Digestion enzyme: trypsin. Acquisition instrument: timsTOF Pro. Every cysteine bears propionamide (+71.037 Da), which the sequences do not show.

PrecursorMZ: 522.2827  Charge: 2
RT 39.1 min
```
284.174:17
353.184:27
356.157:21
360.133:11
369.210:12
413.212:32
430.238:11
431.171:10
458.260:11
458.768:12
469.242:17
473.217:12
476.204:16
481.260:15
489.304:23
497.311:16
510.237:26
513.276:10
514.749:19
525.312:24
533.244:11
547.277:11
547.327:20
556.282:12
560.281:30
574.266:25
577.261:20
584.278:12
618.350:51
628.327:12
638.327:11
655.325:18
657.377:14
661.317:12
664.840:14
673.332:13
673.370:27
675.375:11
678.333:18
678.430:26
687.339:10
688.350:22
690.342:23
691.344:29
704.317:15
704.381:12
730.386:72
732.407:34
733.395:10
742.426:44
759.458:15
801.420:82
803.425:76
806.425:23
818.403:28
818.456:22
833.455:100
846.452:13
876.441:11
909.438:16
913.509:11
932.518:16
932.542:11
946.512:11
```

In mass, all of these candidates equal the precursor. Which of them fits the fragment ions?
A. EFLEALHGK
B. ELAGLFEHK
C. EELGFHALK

Option B: ELAGLFEHK.

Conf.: firm, 99%
Marked peaks: 284.174: y2; 413.212: y3; 560.281: y4; 673.370: y5; 730.386: y6; 801.420: y7; 353.184: b4-H2O; 513.276: precursor-H2O++